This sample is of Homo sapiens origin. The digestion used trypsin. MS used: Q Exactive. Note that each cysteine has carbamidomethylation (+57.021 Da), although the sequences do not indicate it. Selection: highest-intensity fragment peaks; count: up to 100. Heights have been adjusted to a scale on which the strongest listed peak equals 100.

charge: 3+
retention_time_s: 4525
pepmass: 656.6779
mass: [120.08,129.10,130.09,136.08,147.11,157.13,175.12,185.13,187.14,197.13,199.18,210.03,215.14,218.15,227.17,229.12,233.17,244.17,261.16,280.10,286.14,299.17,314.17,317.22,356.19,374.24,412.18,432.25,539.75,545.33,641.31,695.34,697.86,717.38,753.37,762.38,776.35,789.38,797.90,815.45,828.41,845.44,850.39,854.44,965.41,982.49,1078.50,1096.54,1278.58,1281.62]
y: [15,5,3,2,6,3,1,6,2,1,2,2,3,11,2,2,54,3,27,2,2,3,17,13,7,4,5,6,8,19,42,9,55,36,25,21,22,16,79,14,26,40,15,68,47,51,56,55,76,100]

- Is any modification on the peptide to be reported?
  No.

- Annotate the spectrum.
  120.08	imm. F
129.10	y1-18
130.09	y1-17
147.11	y1
157.13	int(IA-28)
185.13	int(IA)
199.18	int(II-28)
218.15	y2
227.17	int(II)
229.12	int(DL)
233.17	a2
261.16	b2
286.14	int(GDL)
299.17	int(IGQ)
314.17	int(IAE)
317.22	y3
374.24	b3
432.25	y4
545.33	y5
641.31	y12^2+
697.86	y13^2+
717.38	y7
753.37	y14-18^2+
762.38	y14^2+
789.38	y15-17^2+
797.90	y15^2+
828.41	y8-17
845.44	y8
854.44	y16^2+
982.49	y9
1096.54	y10
1281.62	y12

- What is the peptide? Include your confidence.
  FIIAEIGQNHQGDLDVAK
Probability correct: 99%

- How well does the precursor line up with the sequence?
  By calculation the m/z is 656.6777, which means an error of +0.3 ppm.

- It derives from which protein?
  N-acetylneuraminate-9-phosphate synthase (NANS, Q9NR45), residues 20 to 37.